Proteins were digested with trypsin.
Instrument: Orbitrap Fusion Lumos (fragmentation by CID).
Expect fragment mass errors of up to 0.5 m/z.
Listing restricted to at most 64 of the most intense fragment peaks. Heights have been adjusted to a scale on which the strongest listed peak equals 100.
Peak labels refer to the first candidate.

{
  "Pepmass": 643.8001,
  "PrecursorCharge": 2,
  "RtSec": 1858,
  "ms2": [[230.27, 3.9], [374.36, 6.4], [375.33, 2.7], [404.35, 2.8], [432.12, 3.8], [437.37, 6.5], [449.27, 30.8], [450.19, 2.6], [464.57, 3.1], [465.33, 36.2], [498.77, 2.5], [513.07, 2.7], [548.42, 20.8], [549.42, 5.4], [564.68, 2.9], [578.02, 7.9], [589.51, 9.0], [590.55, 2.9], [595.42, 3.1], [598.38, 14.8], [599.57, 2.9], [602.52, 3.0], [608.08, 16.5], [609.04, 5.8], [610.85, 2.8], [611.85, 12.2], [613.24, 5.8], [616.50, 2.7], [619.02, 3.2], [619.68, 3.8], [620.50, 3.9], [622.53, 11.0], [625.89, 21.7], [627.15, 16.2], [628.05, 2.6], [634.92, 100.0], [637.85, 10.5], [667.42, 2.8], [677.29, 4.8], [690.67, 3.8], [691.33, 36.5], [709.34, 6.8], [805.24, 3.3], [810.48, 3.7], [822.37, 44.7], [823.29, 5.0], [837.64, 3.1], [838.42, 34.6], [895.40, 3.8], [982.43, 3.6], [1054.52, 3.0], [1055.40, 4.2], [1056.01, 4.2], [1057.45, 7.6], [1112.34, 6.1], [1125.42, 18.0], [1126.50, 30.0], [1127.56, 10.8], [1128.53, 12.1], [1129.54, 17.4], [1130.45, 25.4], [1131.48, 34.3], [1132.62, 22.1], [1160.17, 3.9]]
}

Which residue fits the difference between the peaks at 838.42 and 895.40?
Gap of 56.98 observed, consistent with residue mass 57.02 for glycine (G).

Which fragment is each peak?
432.12 = y4-NH3, 437.37 = a1, 449.27 = y4, 450.19 = y4 13C, 465.33 = b1, 634.92 = parent-H2O(2+), 691.33 = b3-H2O, 709.34 = b3, 805.24 = y7-NH3, 822.37 = y7, 823.29 = y7 13C, 838.42 = b4, 895.40 = b5, 1055.40 = b6

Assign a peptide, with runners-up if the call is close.
[TMTpro]-C[Carbamidomethyl]PFEGC[Carbamidomethyl]GR (99%)

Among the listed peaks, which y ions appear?
y4 and y7.

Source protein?
Zinc finger protein 143 (ZNF143, P52747), residues 329 to 336 (other genes whose proteins hold it: 1).

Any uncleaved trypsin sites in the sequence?
No site was missed.